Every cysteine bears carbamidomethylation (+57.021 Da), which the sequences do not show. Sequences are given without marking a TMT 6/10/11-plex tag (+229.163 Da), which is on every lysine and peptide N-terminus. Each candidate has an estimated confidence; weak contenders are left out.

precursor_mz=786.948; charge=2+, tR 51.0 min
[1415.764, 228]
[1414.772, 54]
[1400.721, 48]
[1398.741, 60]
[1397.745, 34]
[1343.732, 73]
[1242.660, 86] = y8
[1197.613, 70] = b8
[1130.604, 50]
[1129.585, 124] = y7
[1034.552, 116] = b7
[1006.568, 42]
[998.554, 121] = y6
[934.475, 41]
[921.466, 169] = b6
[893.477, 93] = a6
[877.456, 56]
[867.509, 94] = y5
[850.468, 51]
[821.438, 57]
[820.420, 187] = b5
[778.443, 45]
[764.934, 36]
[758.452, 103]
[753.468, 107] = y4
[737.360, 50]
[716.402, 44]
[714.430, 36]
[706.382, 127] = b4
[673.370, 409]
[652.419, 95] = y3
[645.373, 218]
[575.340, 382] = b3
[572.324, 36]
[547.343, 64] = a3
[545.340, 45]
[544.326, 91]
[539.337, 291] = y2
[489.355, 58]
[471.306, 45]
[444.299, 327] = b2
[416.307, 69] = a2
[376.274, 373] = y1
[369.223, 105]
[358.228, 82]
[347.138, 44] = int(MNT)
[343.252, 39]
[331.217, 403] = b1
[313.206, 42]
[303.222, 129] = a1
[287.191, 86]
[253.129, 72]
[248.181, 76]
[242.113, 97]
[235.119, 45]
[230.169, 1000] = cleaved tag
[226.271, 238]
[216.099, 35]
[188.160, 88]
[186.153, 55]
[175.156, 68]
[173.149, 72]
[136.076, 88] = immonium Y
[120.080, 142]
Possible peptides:
1. TLMMNTLYK, 99%
Elemental formula: C65[13C]8H123N13[15N]2O18S2
Calculated mass: 1571.8821 Da
Bonds covered: 8 of 8
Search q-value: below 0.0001

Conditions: Sample: Homo sapiens. Proteins were subjected to digestion with trypsin. These are HCD spectra acquired on Orbitrap Fusion.